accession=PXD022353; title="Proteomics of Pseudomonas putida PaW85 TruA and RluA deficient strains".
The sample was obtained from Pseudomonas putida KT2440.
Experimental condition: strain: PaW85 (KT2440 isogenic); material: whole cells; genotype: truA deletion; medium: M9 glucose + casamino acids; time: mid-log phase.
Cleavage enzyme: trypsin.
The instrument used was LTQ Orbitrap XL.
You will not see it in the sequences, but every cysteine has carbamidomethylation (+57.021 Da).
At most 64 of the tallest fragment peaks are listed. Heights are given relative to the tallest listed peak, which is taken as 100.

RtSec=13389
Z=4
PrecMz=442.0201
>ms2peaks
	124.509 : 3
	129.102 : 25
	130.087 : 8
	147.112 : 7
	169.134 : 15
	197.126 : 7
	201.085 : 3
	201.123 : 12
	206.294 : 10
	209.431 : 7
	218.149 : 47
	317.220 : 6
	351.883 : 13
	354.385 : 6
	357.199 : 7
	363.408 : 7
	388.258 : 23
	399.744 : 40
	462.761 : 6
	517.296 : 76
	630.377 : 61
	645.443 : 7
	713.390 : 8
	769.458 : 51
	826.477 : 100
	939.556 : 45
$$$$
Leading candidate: ISNIRELLPVLEAVAK (prob. 99%)
Precursor mass error: +0.2 ppm
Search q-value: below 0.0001
Protein's organism: Pseudomonas putida
Order not shown by the fragments: I1-S2, N3-E6, P9-V10
Marked peaks: 129.102 [y1-H2O]; 130.087 [y1-NH3]; 147.112 [y1]; 169.134 [PV-CO internal]; 197.126 [PV internal]; 201.085 [EA internal]; 201.123 [b2]; 218.149 [y2]; 317.220 [y3]; 357.199 [b6++]; 388.258 [y4]; 517.296 [y5]; 630.377 [y6]; 713.390 [b6]; 826.477 [b7]; 939.556 [b8]